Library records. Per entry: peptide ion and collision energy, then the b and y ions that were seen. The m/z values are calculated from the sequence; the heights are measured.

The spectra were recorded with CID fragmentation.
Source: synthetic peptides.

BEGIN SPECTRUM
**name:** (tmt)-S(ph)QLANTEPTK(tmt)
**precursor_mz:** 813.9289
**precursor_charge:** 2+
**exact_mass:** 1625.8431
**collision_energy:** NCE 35
m/z, Abund, ion
376.276, 230, y1+
397.169, 130, b1+
402.737, 20, y5++
477.323, 40, y2+
495.277, 30, y7++
525.227, 40, b2+
551.819, 30, y8++
574.376, 999, y3+
638.311, 150, b3+
703.419, 210, y4+
709.348, 230, b4+
823.391, 50, b5+
918.509, 290, y6+
924.439, 30, b6+
989.547, 270, y7+
1053.482, 270, b7+
1102.631, 80, y8+
1230.689, 160, y9+
1251.582, 20, b9+
END SPECTRUM

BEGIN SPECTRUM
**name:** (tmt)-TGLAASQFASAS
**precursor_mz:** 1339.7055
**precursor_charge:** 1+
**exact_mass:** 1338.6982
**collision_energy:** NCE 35
m/z, Abund, ion
388.239, 91, b2+
501.323, 666, b3+
572.361, 878, b4+
643.398, 848, b5+
730.430, 575, b6+
858.488, 999, b7+
1005.557, 878, b8+
1076.594, 757, b9+
1163.626, 454, b10+
1234.663, 212, b11+
END SPECTRUM

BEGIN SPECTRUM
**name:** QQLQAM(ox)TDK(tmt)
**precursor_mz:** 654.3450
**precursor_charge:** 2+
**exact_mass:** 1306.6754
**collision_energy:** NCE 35
m/z, Abund, ion
257.124, 65, b2+
370.208, 131, b3+
376.276, 508, y1+
405.715, 33, y5++
469.744, 180, y6++
491.303, 344, y2+
498.267, 131, b4+
526.286, 540, y7++
569.304, 197, b5+
590.316, 246, y8++
592.350, 999, y3+
716.340, 65, b6+
739.386, 377, y4+
810.423, 852, y5+
817.387, 33, b7+
932.414, 131, b8+
938.481, 180, y6+
1051.566, 180, y7+
END SPECTRUM

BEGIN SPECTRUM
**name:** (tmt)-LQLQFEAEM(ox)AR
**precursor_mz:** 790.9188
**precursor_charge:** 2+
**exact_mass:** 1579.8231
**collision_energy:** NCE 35
m/z, Abund, ion
343.254, 333, b1+
471.313, 333, b2+
593.271, 333, y5+
712.456, 333, b4+
988.567, 999, b6+
1188.646, 666, b8+
1238.583, 333, y10+
END SPECTRUM